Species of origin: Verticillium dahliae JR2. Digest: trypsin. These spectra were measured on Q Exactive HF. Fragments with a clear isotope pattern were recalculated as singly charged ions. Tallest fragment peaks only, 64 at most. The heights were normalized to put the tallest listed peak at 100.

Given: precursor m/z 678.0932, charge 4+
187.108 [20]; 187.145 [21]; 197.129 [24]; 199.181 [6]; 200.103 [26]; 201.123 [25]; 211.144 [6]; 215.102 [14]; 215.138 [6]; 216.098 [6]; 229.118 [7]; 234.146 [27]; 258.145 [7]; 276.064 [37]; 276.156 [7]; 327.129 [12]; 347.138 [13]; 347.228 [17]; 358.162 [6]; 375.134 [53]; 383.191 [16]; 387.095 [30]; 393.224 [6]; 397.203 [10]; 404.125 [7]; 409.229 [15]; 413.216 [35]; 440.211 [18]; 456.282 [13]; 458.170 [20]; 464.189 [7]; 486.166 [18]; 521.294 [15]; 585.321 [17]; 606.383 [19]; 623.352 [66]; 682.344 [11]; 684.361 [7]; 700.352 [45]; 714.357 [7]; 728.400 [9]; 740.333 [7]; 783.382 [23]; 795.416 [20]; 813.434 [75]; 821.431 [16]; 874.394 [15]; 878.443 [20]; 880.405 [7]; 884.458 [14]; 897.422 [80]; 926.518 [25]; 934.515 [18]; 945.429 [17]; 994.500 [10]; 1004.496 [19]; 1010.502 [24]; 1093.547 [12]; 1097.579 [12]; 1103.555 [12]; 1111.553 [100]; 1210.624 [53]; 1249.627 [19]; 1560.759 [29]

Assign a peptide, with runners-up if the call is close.
VDKLEDLLAQC(cam)DVVTINC(cam)PLHEK [confident, 99%]

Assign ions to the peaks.
187.108 (a2) | 187.145 (internal TI-CO) | 197.129 (internal TI-H2O) | 200.103 (internal AQ) | 201.123 (internal VT) | 211.144 (internal PL) | 215.102 (b2) | 215.138 (internal TI) | 229.118 (internal DL) | 258.145 (y2-H2O) | 276.064 (internal C(cam)D) | 276.156 (y2) | 358.162 (internal LED) | 375.134 (internal C(cam)DV) | 383.191 (y6-H2O++) | 404.125 (internal QC(cam)D) | 413.216 (y3) | 440.211 (y7-H2O++) | 456.282 (b4) | 585.321 (b5) | 623.352 (y5) | 682.344 (b6-H2O) | 700.352 (b6) | 783.382 (y6) | 795.416 (b7-H2O) | 813.434 (b7) | 880.405 (y7-NH3) | 897.422 (y7) | 926.518 (b8) | 1010.502 (y8) | 1093.547 (y9-H2O) | 1111.553 (y9) | 1210.624 (y10)

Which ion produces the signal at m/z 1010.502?
What appears at m/z 1010.502 is y8, namely the last 8 residues (INCPLHEK), charge 1+.

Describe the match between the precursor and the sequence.
The error is -2.8 ppm relative to the theoretical m/z of 678.0951.